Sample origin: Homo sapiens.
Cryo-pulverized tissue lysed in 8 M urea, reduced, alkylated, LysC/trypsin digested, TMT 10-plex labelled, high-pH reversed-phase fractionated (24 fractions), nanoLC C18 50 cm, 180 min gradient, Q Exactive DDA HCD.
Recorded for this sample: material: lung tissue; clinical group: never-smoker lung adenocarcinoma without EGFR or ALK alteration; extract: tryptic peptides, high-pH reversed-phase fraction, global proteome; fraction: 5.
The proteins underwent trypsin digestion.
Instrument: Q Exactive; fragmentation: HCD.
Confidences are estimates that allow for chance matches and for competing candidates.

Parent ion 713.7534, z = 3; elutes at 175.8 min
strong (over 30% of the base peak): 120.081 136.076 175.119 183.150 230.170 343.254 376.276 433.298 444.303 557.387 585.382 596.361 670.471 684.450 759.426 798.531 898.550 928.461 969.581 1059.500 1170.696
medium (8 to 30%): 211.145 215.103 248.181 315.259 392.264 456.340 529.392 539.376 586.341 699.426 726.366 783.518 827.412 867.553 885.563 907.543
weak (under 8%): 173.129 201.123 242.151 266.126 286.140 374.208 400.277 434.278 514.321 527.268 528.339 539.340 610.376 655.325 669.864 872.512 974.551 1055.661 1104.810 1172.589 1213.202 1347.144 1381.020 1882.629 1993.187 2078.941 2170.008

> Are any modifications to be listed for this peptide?
Reportable modification: yes; a TMT 6/10/11-plex tag on the N-terminus and a TMT 6/10/11-plex tag on K15.

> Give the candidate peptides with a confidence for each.
[TMT6plex]-LTILQSLGDPLYYGK[TMT6plex]
Certainty: near certain

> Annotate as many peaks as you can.
Imm-Y (136.076), int. SL-CO (173.129), int. PL-CO (183.150), int. SL (201.123), int. PL (211.145), tag ion (230.170), int. LQ (242.151), int. LGD (286.140), a1 (315.259), b1 (343.254), int. PLY (374.208), y1 (376.276), y2 (433.298), b2 (444.303), a3 (529.392), b3-H2O (539.376), b3 (557.387), y3 (596.361), b4 (670.471), y4 (759.426), b5 (798.531), b6-H2O (867.553), y5 (872.512), b6 (885.563), b8 (1055.661), b9 (1170.696)